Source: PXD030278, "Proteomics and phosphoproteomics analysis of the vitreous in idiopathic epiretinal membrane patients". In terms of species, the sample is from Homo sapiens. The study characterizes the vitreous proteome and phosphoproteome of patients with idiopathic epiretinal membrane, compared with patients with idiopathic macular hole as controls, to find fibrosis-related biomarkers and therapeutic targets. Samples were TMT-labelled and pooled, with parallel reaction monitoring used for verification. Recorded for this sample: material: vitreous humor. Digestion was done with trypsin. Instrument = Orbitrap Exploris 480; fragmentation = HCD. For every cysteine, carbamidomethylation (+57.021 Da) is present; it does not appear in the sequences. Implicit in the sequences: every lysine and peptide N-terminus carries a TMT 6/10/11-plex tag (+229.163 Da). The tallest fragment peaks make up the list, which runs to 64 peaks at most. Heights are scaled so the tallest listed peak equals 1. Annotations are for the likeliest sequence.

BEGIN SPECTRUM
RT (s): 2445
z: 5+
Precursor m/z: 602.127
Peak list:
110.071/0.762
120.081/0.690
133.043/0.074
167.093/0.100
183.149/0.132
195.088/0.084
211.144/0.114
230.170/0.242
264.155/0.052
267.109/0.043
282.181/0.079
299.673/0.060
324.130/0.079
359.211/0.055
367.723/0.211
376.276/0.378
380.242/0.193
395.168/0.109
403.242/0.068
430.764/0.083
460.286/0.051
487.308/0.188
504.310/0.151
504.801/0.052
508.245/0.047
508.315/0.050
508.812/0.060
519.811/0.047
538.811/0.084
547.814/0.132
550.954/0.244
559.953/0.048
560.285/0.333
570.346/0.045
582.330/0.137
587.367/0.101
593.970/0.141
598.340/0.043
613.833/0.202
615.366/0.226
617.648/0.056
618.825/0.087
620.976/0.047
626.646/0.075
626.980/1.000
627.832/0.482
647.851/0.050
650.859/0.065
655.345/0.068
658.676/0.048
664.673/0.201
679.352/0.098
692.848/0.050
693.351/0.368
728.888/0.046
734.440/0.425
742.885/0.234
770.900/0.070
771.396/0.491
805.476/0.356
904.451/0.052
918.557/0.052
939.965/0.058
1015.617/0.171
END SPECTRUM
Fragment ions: y1 +K at 376.276, y3 +T(-h2o)Q at 587.367, y4 +F at 734.440, y4 2+ at 367.723, y5 +A at 805.476, y5 2+ at 403.242, y6 +L at 918.557, y7 +P at 1015.617, y7 2+ at 508.315, b3 2+ +KGD at 380.242, b4 2+ +T at 430.764, b6 2+ +FS at 547.814, b7 2+ +C at 627.832, b8 2+ +M at 693.351, b9 2+ +V at 742.885, b10 2+ +G at 771.396, b11 3+ +H at 560.285, b12 2+ +E at 904.451, b13 2+ +A at 939.965, b13 3+ at 626.980, b14 3+ +L at 664.673, y2-NH3 at 487.308, y3-NH3 at 570.346, y4-NH3 2+ at 359.211, b6-H2O 2+ at 538.811, b7-H2O 2+ at 618.825, int(GH-CO) at 167.093, int(LP-CO) at 183.149, int(GH) at 195.088, int(LP) at 211.144, int(HE) at 267.109, int(ALP) at 282.181, int(GHE) at 324.130, int(GHEA) at 395.168, imm. H at 110.071, imm. F at 120.081, imm. C(cam) at 133.043, cleaved tag at 230.170, y7 2+ 13C at 508.812
Top hit: KGDTFSCMVGHEALPLAFT(-h2o)QK
Probability correct: 0.90
Modified residues: dehydration on T19 | Theoretical neutral mass: 3005.6076 Da | Matched intensity: 80% | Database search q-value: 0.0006 | From protein: Immunoglobulin heavy constant alpha 1 (IGHA1, P01876) | Measured neutral mass: 3005.599 Da | Residues the ladder does not order: K1-D3, F5-S6, T19-Q20